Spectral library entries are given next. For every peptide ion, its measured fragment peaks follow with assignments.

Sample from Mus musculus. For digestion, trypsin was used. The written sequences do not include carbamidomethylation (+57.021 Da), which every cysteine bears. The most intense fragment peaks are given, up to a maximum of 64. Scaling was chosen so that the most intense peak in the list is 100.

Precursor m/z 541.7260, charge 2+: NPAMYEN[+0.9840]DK
102.055	7	E immonium
104.053	30	M immonium
110.071	10	?
120.081	11	?
125.071	6	?
129.102	100	y1-18
130.087	15	y1-17
136.076	16	Y immonium
141.102	8	?
147.113	25	y1
169.097	8	?
172.115	31	?
175.119	20	?
183.149	17	?
184.108	15	a2
186.122	6	?
195.076	16	b2-17
196.060	6	?
212.103	19	b2
212.590	6	?
217.137	86	?
219.133	7	?
227.102	14	?
240.134	7	?
245.132	5	?
249.093	7	?
262.113	7	?
262.143	22	y2
266.113	10	b3-17
266.149	10	?
272.171	30	?
283.141	20	b3
291.133	10	?
307.175	6	?
308.160	19	?
310.176	19	?
325.187	12	?
326.179	9	?
343.208	28	?
377.164	9	y3
390.163	7	?
475.748	6	?
484.247	7	?
484.755	7	?
488.237	7	?
506.207	14	y4
514.273	30	?
524.250	6	?
524.698	9	?
536.271	28	?
537.273	29	?
625.308	7	?
642.330	28	?
669.273	18	y5
690.302	6	?
721.380	7	?
722.387	14	?
757.357	67	?
800.313	19	y6
836.414	18	?
837.416	47	?
870.445	21	?
871.347	10	y7
950.512	7	?
Estimated confidence: very strong, 99%